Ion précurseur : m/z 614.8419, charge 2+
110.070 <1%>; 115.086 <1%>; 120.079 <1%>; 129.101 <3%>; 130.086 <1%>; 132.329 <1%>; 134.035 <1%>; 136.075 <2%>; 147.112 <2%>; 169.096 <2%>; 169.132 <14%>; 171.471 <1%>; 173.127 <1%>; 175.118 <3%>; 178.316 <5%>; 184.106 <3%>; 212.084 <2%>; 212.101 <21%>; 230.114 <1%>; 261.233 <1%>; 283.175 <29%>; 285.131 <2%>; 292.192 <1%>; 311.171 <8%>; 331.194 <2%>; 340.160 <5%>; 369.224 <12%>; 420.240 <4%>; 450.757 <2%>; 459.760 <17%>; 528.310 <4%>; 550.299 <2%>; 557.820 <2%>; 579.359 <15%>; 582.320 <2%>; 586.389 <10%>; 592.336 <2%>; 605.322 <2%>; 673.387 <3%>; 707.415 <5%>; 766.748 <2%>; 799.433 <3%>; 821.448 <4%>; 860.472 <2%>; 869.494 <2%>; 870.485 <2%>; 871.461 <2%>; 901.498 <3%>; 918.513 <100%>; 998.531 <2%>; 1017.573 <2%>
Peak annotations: y9 (918.51); a4 (283.18); b3 (212.10); y9^2+ (459.76); y5 (579.36); y3 (369.22); b4 (311.17); y7 (707.42); PNGA internal (340.16); y9-NH3 (901.50); y1 (175.12); a3 (184.11); PNGAPI internal (550.30); y10 (1017.57); AP internal (169.10); y11^2+ (557.82)
Leading candidate: GGPVPNGAPIPPR (prob. 99%)
Calculated monoisotopic mass: 1227.6724 Da; Mass error: -2.6 ppm; Explained intensity: 71%; Cleavages seen: 7 of 12; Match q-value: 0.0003; Order taken from the database: P5-N6, G7-A8, P9-I10

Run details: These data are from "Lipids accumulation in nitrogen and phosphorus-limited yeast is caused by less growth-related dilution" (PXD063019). The study's record names Yarrowia lipolytica and Rhodotorula toruloides. Recorded for this sample: strain: IFO0880; material: cells; method: label-free data-dependent acquisition, Orbitrap Fusion Lumos. The protease used was trypsin. How were the ions fragmented? By HCD.